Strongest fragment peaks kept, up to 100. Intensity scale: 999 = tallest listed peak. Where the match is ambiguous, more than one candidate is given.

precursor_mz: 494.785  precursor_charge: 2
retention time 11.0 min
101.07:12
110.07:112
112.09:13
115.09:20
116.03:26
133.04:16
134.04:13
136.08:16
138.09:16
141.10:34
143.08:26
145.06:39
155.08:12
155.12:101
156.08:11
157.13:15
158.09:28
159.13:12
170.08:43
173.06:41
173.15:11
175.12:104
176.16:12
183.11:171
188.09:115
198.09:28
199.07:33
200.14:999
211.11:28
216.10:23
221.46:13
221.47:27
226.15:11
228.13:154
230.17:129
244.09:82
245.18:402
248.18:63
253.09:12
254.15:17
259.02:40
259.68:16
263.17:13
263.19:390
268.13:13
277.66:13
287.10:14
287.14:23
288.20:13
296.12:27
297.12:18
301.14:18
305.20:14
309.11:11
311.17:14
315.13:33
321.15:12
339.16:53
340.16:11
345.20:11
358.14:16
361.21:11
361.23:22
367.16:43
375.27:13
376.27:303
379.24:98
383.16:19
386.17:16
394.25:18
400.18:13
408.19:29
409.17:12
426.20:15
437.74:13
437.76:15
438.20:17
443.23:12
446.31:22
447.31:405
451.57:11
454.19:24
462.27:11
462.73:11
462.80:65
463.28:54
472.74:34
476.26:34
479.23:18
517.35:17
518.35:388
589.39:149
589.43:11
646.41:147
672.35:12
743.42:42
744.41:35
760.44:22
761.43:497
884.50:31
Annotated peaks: 115.09 is int. AA-CO, 143.08 is int. AA, 145.06 is int. DG-CO, 173.06 is int. DG, 200.14 is a2, 211.11 is b2-NH3, 228.13 is b2, 230.17 is tag ion, 244.09 is int. DGA, 315.13 is int. DGAA, 376.27 is y1, 383.16 is b4-NH3, 400.18 is b4, 437.76 is y7++, 447.31 is y2, 454.19 is b5-NH3, 518.35 is y3, 589.39 is y4, 646.41 is y5, 743.42 is y6-H2O, 744.41 is y6-NH3, 761.43 is y6
Interpretation: NLDGAAAK[+229.1629] (0.99)
Share of listed intensity explained: 55%; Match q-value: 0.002; Taxon: Oceanidesulfovibrio marinus; Residues the ladder does not order: none

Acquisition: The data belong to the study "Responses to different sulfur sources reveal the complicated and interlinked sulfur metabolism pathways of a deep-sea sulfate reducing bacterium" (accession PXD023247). The sample was obtained from Oceanidesulfovibrio marinus. Conditions of this sample: run type: fraction series; strain: CS1; material: cells. Proteins were digested with trypsin. Instrument and fragmentation method: Q Exactive Plus, HCD.